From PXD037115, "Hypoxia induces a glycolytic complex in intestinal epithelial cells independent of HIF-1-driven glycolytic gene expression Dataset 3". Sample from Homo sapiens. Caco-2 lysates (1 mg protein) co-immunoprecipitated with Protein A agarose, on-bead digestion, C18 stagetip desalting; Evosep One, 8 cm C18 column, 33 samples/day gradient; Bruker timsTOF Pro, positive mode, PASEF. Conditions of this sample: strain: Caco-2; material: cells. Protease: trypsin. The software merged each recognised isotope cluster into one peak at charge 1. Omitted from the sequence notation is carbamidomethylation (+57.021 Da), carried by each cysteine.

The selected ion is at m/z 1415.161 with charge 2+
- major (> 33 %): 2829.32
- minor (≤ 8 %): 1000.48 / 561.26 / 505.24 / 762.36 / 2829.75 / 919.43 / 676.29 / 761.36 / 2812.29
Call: FNKDQQSAFYEILNMPNLN(deam)EEQR
Posterior probability: 80%
Close rivals: something else, 20%
Observed mass: 2828.307 Da
Ions assigned: 505.24 (b4) | 561.26 (y4) | 676.29 (y5) | 761.36 (b6) | 919.43 (b8) | 1000.48 (y8) | 2829.32 (precursor)